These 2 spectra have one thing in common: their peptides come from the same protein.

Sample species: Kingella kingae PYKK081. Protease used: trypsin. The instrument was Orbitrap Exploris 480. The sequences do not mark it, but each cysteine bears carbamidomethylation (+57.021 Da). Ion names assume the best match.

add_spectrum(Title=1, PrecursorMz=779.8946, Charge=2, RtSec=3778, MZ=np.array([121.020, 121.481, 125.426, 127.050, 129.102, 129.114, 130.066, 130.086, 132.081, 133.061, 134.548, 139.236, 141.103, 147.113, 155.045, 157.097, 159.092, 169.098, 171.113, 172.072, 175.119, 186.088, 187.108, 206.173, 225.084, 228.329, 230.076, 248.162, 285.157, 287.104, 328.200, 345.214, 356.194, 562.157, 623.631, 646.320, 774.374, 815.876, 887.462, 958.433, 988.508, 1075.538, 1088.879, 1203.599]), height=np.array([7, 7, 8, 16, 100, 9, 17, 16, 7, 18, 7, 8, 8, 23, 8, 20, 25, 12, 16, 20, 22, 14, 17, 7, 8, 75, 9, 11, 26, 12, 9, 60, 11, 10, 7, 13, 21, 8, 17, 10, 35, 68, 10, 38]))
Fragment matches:
175.119 → y1 +R
646.320 → y5
774.374 → y6 +Q
887.462 → y7 +L
988.508 → y8 +T
1075.538 → y9 +S
1203.599 → y10 +Q
171.113 → b2 +LG
285.157 → b3 +N
356.194 → b4 +A
328.200 → a4
129.114 → immonium R
Top hit: LGNAQSTLQNLEDR
Certainty: almost certain
Not ruled out: none close

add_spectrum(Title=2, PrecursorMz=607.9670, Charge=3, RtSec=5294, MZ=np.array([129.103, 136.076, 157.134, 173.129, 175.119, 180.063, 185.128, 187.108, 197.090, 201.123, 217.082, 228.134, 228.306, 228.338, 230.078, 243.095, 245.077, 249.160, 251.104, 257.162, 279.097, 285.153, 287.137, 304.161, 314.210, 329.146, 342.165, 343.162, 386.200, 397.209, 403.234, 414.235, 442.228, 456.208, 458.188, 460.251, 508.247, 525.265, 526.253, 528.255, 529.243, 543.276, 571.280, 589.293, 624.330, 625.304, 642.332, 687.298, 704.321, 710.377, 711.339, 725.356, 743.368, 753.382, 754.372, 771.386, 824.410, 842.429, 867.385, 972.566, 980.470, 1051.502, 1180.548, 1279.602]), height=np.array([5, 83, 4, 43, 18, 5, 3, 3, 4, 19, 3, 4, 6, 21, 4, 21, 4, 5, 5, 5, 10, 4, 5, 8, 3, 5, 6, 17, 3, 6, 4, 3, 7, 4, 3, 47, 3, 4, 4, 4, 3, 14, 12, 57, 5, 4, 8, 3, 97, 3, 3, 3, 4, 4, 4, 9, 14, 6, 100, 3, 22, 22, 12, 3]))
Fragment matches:
175.119 → y1 +R
304.161 → y2 +E
403.234 → y3 +V
460.251 → y4 +G
589.293 → y5 +E
704.321 → y6 +D
867.385 → y7 +Y
980.470 → y8 +L
1051.502 → y9 +A
526.253 → y9^2+
1180.548 → y10 +E
1279.602 → y11 +V
201.123 → b2 +TV
314.210 → b3 +L
543.276 → b5 +ND
771.386 → b7 +VE
842.429 → b8 +A
287.137 → y2-NH3
386.200 → y3-NH3
571.280 → y5-H2O
687.298 → y6-NH3
525.265 → b5-H2O
624.330 → b6-H2O
753.382 → b7-H2O
754.372 → b7-NH3
824.410 → b8-H2O
173.129 → a2
157.134 → internal AL-CO
185.128 → internal AL
217.082 → internal DE-CO
228.134 → internal LN
230.078 → internal ND
245.077 → internal DE
251.104 → internal YD-CO
279.097 → internal YD
329.146 → internal NDV
343.162 → internal LND
442.228 → internal VLND
458.188 → internal NDVE
136.076 → immonium Y
Top hit: TVLNDVEALYDEGVER
Certainty: almost certain
Not ruled out: none close

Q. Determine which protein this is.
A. Bacterial protein of uncharacterized function (DUF883) (NCTC10529_00029, A0AAX2J273).

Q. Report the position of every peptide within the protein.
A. TVLNDVEALYDEGVER (18-33), LGNAQSTLQNLEDR (49-62).

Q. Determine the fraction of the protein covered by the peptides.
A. They cover 30 of 103 residues (29%).